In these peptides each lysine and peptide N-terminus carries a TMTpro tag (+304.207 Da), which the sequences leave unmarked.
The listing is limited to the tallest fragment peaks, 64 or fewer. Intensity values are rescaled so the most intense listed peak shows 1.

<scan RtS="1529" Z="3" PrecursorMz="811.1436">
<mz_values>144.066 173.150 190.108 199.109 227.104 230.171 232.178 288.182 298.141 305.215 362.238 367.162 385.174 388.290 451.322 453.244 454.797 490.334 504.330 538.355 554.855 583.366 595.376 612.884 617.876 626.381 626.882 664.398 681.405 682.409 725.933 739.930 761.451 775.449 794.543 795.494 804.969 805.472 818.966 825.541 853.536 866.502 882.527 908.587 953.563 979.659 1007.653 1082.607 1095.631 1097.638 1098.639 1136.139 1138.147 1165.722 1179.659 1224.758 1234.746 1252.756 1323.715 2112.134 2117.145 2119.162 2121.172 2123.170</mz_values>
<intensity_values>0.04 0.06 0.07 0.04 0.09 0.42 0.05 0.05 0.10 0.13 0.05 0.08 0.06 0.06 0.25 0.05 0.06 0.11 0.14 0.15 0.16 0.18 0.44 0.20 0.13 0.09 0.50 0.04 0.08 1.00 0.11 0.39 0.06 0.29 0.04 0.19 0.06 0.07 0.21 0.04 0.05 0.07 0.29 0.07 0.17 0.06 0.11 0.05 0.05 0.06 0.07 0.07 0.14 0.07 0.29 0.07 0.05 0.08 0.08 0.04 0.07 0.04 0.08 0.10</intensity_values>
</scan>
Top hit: GKGGVTGSPEASISGSK
Estimated probability: 99%
Error: +7.8 ppm
Explained intensity: 73%
Backbone bonds with an ion: 15 of 16
Protein match: AHNAK nucleoprotein (Ahnak, E9Q616)
Residues: 5497-5513
Organism: Mus musculus
Measured neutral mass: 2430.409 Da
Assignments:
199.109	int. PE-CO
227.104	int. PE
298.141	int. PEA
305.215	tag ion
362.238	b1
385.174	int. SPEA
451.322	y1
454.797	b4++
490.334	int. KG
504.330	b5++
538.355	y2
554.855	b6++
583.366	b7++
595.376	y3
617.876	b8-H2O++
626.882	b8++
664.398	y4-H2O
682.409	y4
739.930	b10++
775.449	b11++
794.543	b2
795.494	y5
805.472	precursor-NH3+++
818.966	b12++
866.502	b13-H2O++
882.527	y6
908.587	b4
953.563	y7
979.659	a5
1007.653	b5
1082.607	y8
1165.722	b7
1179.659	y9
1224.758	a8
1234.746	b8-H2O
1252.756	b8
1323.715	y11

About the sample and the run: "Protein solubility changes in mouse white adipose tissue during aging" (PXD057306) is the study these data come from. The biological material was derived from Mus musculus. Recorded for this sample: run type: fraction series; material: white adipose tissue; fraction: basic pH reverse phase fraction 34. The digest was prepared with trypsin. Instrument: Q Exactive HF (fragmentation by HCD).